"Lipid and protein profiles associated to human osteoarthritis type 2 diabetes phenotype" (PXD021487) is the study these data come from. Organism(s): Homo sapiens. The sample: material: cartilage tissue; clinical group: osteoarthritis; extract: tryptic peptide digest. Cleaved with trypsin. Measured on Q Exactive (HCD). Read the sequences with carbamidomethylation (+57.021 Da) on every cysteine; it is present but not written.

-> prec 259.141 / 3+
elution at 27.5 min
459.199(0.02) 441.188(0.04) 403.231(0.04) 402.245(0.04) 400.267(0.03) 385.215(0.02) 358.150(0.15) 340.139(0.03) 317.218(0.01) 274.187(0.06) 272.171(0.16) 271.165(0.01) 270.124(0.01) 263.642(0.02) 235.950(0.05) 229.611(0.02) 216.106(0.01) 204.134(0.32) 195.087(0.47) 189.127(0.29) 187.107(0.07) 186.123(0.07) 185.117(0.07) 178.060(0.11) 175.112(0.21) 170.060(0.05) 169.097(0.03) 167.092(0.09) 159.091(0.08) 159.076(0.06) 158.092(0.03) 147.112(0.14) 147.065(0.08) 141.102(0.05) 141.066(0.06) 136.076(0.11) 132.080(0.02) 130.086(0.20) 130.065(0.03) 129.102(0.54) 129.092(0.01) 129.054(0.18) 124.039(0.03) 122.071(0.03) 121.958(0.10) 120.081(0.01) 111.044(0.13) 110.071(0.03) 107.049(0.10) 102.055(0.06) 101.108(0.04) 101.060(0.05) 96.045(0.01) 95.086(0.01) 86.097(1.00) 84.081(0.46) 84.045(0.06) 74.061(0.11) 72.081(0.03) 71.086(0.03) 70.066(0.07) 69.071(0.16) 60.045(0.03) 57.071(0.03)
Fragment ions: 147.112 y1+, 74.061 y1++, 204.134 y2+, 317.218 y3+, 195.087 b2+, 358.150 b3+, 459.199 b4+, 129.102 y1-H2O+, 130.086 y1-NH3+, 186.123 y2-H2O+, 187.107 y2-NH3+, 340.139 b3-H2O+, 441.188 b4-H2O+, 167.092 a2+, 84.081 K-NH3 immonium, 86.097 L/I immonium, 101.108 K immonium, 110.071 H immonium, 136.076 Y immonium
ID: GHYTIGK
Confidence in the match: secure
Runners-up: none
PTMs: none
Elemental formula: C35H54N10O10
Monoisotopic mass: 774.4024 Da
Intensity explained: 58%
Cleavages seen: 5 of 6
Precursor neutral mass: 774.401 Da
Residues the ladder does not order: G1-H2